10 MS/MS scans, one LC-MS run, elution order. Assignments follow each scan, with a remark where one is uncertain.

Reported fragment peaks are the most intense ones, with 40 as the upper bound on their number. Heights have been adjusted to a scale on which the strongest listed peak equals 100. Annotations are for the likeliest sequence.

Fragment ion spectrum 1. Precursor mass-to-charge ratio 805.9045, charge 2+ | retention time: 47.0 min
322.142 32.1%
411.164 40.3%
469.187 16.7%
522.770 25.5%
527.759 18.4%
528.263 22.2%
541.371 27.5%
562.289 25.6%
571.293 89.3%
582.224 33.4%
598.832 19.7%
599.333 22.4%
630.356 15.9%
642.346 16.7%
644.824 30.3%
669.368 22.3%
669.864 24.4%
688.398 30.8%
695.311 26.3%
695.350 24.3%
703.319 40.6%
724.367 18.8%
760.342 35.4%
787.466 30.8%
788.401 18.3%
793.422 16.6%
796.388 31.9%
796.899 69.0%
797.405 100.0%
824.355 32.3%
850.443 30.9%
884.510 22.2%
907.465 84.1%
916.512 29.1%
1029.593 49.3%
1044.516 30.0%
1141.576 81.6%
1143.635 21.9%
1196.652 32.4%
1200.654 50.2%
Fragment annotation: 630.356 y6+, 793.422 y7+, 850.443 y8+, 907.465 y9+, 1044.516 y10+, 522.770 y10++, 1141.576 y11+, 571.293 y11++, 644.824 y12++, 695.350 y13++, 322.142 b3+, 703.319 b6+, 760.342 b7+, 562.289 y11-H2O++, 796.388 prec-H2O++
Interpretation: YGTFPHGGYGLGLDR via the M+1 peak
Posterior probability: 90%
Alternative assignments: none found
Chemical formula: C74H104N20O21
Order not fixed by the main ion series: Y1-G2, G10-R15

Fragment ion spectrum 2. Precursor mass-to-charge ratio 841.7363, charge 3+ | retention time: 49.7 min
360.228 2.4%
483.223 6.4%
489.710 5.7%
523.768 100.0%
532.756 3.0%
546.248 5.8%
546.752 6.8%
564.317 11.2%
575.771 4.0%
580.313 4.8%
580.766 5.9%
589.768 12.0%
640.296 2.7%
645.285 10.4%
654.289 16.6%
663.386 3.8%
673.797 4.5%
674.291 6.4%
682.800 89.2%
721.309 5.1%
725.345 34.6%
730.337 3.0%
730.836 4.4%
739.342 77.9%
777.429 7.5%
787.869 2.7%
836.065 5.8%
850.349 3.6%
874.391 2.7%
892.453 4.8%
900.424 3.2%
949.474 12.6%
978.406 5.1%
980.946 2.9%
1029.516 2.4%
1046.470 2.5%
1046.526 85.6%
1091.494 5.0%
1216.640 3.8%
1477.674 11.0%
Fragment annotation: 360.228 y3+, 564.317 y5+, 663.386 y6+, 777.429 y7+, 892.453 y8+, 949.474 y9+, 1046.526 y10+, 523.768 y10++, 1216.640 y12+, 1029.516 y10-NH3+, 483.223 internal PGDNV
Interpretation: SIEMHHEALEEAVPGDNVGFNVK via the M+1 peak
Posterior probability: 90%
Alternative assignments: none found
Chemical formula: C109H168N30O37S
Order not fixed by the main ion series: S1-E11, A12-V13, G19-F20, N21-K23

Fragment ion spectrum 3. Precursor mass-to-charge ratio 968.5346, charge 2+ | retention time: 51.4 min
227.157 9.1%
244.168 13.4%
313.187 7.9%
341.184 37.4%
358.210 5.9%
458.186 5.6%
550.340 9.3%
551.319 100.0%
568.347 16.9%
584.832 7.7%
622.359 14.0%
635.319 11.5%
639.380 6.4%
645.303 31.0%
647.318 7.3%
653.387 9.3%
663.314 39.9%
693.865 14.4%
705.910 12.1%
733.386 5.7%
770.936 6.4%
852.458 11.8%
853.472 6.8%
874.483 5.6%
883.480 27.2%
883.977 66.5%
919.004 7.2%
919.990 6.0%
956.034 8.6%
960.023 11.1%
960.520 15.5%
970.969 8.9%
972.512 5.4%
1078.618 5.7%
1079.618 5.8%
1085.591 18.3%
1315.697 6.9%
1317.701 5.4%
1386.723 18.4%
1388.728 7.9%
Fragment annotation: none made
Interpretation: no peptide assigned

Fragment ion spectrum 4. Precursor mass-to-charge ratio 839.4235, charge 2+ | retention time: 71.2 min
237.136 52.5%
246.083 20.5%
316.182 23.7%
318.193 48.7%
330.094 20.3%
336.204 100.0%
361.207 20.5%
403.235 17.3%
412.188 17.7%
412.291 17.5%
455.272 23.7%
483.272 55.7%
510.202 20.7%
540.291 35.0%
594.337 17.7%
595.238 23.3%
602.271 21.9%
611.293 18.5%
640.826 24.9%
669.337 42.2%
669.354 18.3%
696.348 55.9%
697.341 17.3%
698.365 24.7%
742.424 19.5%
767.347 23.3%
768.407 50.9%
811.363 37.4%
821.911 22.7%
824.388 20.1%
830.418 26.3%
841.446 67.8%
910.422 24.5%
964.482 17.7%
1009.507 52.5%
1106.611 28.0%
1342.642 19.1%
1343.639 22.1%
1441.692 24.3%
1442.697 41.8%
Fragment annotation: 696.348 y6+, 811.363 y7+, 910.422 y8+, 1009.507 y9+, 1342.642 y12+, 1441.692 y13+, 237.136 b2+, 336.204 b3+, 483.272 b4+, 540.291 b5+, 669.337 b6+, 768.407 b7+, 318.193 b3-H2O+, 964.482 b9-H2O+, 830.418 prec-H2O++, 403.235 internal VVFG, 1343.639 y12+ 13C, 1442.697 y13+ 13C
Interpretation: HVVFGEVVDGMDFVK
Posterior probability: 75%
Alternative assignments: none found

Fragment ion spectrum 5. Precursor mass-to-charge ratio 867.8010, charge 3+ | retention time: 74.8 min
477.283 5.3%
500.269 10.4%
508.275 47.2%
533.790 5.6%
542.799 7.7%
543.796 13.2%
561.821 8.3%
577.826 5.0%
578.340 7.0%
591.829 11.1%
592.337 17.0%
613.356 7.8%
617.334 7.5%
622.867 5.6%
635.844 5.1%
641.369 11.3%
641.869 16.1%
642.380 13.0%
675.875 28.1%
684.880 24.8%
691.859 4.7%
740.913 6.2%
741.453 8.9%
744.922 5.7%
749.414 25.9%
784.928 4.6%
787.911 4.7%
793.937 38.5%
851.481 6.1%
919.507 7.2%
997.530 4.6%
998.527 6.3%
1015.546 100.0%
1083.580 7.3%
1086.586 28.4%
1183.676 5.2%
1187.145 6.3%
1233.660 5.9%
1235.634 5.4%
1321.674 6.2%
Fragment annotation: 1015.546 y9+, 508.275 y9++, 1086.586 y10+, 543.796 y10++, 1233.660 y11+, 617.334 y11++, 500.269 b5+, 613.356 b6+, 741.453 b7+, 1083.580 b10+, 591.829 b11++, 641.369 b12++, 684.880 b13++, 793.937 b15++, 997.530 y9-H2O+, 998.527 y9-NH3+, 533.790 b10-NH3++, 675.875 b13-H2O++, 749.414 b14-H2O++, 784.928 b15-H2O++, 641.869 b12++ 13C
Interpretation: VE[Methyl]TGVLKPNMVVSFAPSNLQTEVK
Posterior probability: 30%
Alternative assignments: none found

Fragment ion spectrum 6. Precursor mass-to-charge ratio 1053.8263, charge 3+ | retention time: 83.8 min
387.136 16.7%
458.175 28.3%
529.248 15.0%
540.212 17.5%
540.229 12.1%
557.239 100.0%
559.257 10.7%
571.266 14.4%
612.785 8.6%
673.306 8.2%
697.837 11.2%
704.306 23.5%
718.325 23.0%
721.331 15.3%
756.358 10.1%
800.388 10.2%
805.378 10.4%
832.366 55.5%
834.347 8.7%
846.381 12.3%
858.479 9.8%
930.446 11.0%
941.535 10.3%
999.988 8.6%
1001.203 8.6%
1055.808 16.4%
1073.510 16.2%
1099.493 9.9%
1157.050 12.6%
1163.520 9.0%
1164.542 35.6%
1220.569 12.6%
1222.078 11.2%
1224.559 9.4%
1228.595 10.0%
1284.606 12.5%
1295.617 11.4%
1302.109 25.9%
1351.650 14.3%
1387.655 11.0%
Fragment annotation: 756.358 y6+, 1224.559 y10+, 612.785 y10++, 697.837 y12++, 1164.542 y21++, 1228.595 y22++, 1302.109 y23++, 1351.650 y24++, 387.136 b3+, 458.175 b4+, 557.239 b5+, 704.306 b6+, 832.366 b7+, 1163.520 b10+, 529.248 a5+
Interpretation: C[Carbamidomethyl]PEAVFQPSFLGMETAGIHETTYN[Deamidated]SIMK
Posterior probability: 80%
Alternative assignments: none found

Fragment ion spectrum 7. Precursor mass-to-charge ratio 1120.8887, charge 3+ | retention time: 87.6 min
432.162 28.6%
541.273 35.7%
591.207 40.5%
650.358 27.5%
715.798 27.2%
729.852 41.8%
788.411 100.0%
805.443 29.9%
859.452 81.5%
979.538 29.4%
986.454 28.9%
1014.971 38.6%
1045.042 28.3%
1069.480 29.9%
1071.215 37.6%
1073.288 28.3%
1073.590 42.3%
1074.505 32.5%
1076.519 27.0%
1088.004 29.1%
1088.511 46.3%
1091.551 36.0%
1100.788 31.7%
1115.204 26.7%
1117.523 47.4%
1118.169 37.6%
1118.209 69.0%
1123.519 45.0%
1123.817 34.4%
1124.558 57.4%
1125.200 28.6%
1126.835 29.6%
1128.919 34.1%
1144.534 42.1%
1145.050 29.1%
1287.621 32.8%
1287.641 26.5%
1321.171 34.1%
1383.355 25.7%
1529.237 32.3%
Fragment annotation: 788.411 y7+, 859.452 y8+, 1073.590 y10+, 650.358 b7+, 1124.558 b12+, 1088.004 b22++, 1144.534 b23++, 1115.204 prec-NH3+++, 1088.511 b22++ 13C
Interpretation: HTGAGIISMANAGPNTN[Deamidated]GSQFFLTLAPTQSLDK
Posterior probability: 45%
Alternative assignments: HTGAGIISMANAGPN[Deamidated]TNGSQFFLTLAPTQSLDK, probability 10%
The peaks do not settle the modification site.

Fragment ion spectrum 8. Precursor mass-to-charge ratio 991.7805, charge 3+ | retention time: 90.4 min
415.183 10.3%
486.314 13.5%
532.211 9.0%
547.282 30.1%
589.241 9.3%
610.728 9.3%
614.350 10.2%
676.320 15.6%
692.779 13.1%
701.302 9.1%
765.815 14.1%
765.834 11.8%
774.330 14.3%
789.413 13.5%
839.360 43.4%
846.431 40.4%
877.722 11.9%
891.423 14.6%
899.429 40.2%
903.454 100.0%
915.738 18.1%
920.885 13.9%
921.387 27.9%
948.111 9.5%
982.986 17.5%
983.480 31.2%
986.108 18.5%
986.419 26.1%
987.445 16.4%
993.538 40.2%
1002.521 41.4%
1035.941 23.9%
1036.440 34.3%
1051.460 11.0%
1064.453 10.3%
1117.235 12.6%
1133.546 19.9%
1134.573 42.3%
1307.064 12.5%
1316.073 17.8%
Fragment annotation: 547.282 y5+, 676.320 y6+, 789.413 y7+, 846.431 y8+, 903.454 y9+, 1002.521 y10+, 1133.546 y11+, 899.429 y17++, 532.211 b9++, 765.834 b14++, 839.360 b15++, 920.885 b16++, 986.419 b17++, 1035.941 b18++, 1064.453 b19++, 986.108 prec-NH3+++, 415.183 internal GIED, 921.387 b16++ 13C, 1036.440 b18++ 13C
Interpretation: M[Oxidation]VLNGELDHLPEGAFYMVGGIEDVSAR and a calcium ion in place of two protons (+37.947 Da), position not fixed by the fragments
Posterior probability: 30%
Alternative assignments: MVLNGELDH[Oxidation]LPEGAFYMVGGIEDVSAR with a calcium ion in place of two protons (+37.947 Da); the site is not settled, probability 10%
The peaks do not settle the modification site.

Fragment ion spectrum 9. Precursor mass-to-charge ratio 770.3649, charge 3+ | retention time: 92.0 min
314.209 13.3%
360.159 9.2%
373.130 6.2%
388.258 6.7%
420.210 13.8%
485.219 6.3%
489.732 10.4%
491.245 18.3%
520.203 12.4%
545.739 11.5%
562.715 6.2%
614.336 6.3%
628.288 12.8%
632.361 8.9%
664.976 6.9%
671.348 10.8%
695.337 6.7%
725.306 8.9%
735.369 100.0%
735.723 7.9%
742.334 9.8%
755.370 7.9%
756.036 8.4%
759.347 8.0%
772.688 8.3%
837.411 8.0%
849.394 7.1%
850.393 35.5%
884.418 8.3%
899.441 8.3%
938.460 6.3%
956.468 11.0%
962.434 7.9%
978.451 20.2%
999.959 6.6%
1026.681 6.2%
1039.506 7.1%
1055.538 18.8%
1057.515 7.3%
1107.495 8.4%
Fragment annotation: 420.210 y4+, 491.245 y5+, 735.369 y7+, 850.393 y8+, 978.451 y9+, 489.732 y9++, 1107.495 y10+, 314.209 b3+, 614.336 b5+, 671.348 b6+, 899.441 b8+, 956.468 b9+, 1055.538 b10+, 545.739 y10-NH3++, 938.460 b9-H2O+, 360.159 internal DPF, 520.203 internal FEQD
Interpretation: TIVWNGPMGVFEQDPFAS[Formyl]GTK
Posterior probability: 50%
Alternative assignments: TIVWNGPMGVFEQDPFASGT[Formyl]K, probability 40%
The peaks do not settle the modification site.

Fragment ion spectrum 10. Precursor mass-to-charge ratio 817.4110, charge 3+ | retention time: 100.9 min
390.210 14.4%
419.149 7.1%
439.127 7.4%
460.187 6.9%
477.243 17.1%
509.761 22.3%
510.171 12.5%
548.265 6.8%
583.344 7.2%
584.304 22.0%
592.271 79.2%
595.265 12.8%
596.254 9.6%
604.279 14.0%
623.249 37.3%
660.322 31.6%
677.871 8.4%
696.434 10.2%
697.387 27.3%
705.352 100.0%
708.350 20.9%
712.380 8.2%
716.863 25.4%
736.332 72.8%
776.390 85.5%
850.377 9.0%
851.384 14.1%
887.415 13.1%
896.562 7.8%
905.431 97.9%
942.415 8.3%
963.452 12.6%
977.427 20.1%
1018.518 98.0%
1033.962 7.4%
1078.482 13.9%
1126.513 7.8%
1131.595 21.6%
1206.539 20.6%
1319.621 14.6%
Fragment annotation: none made
Interpretation: unknown

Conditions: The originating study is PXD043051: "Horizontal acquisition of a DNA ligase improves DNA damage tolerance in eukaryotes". Organism of origin: Adineta vaga. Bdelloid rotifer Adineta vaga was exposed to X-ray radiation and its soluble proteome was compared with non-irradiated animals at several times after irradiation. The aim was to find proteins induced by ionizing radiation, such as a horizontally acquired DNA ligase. Conditions of this sample: material: whole animal soluble protein extract. Protein cleavage by trypsin. Recorded on timsTOF Pro.